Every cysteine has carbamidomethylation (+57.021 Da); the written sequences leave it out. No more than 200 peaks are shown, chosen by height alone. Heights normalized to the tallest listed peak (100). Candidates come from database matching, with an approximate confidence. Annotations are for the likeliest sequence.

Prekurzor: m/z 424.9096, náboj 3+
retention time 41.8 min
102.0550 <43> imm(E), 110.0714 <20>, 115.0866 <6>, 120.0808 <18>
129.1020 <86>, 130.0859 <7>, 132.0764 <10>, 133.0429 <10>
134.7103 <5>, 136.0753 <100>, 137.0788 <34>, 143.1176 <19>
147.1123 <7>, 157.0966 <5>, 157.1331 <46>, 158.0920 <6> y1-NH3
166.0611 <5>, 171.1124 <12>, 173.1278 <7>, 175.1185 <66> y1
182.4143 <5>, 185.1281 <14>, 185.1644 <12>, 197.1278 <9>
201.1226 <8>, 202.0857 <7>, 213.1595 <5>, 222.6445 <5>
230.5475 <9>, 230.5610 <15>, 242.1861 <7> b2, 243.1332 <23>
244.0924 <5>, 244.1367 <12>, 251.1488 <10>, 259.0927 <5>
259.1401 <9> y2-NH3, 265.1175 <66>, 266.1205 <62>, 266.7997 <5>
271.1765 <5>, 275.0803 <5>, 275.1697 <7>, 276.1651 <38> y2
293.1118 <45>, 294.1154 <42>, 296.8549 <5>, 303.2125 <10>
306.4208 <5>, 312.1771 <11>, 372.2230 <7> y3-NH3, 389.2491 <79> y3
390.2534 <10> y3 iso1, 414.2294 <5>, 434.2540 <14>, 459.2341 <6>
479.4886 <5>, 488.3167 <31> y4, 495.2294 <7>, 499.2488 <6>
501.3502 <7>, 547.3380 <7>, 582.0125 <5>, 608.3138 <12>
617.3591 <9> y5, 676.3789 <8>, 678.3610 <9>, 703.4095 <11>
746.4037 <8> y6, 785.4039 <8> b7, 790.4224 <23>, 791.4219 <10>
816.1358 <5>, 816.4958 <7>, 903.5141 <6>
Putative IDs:
* IKGVEEEVLTR, probability 0.98
Formula: C55H97N15O19; Mass error: -1.2 ppm; Explained intensity: 25%; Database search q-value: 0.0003; Protein match: Coiled-coil domain-containing protein 138 (CCDC138, Q96M89); Position in protein: 229-239; Organism: Homo sapiens; Observed mass: 1271.707 Da; Residues the ladder does not order: I1-K2, G3-E5

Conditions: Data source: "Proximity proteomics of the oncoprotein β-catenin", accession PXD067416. In terms of species, the sample is from Homo sapiens. Conditions of this sample: strain: HEK293T; material: cells, streptavidin pull-down of biotinylated proteins; treatment: biotin; dose: 500 µM biotin; time: 3 h biotin labelling; medium: DMEM with 10% fetal bovine serum. The peptides come from proteins digested with trypsin. Fragment spectra were generated by HCD and measured on LTQ Orbitrap Velos.